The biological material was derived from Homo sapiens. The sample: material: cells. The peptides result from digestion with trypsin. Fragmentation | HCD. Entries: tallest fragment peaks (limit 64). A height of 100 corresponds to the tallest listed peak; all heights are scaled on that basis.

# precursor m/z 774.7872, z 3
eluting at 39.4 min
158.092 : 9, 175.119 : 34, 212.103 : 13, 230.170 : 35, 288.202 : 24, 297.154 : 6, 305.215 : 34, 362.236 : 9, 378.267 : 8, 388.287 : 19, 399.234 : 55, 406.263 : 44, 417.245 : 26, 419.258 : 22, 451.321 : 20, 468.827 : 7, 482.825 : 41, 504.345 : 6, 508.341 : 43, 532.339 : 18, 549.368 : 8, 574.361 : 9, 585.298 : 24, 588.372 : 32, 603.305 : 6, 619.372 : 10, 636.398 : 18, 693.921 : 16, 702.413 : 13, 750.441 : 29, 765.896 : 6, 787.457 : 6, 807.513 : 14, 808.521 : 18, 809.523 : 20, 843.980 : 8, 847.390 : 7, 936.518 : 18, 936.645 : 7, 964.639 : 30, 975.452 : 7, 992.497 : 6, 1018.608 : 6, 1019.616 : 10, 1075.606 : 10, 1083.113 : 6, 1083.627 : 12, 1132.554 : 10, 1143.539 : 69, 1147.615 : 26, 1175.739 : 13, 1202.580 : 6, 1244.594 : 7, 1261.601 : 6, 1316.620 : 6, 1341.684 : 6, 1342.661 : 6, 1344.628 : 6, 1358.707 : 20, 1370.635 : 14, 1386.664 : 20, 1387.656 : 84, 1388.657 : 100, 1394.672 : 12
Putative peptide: (+304.21)-NLK(+304.21)PNPNWNQGK(+304.21)
Match probability: 99%
PTMs: a TMTpro tag on the N-terminus, a TMTpro tag on K3 and a TMTpro tag on K12
Formula: C86[13C]21H171N23[15N]6O27
Mass error: -1.2 ppm
Matched intensity: 34%
Bonds covered: 9 of 11
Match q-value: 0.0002
Protein match: BCL-6 corepressor (BCOR, Q6W2J9)
Residues: 784-795
Species: Homo sapiens
Peak identities:
mz,ion
305.215,whole tag
419.258,b1
451.321,y1
482.825,b3 2+
504.345,a2
508.341,y2
532.339,b2
588.372,b5 2+
619.372,y3-NH3
636.398,y3
693.921,b7 2+
750.441,y4
843.980,b9 2+
936.518,y5
936.645,a3
964.639,b3
1147.615,y7
1175.739,b5
1341.684,y9-NH3
1358.707,y9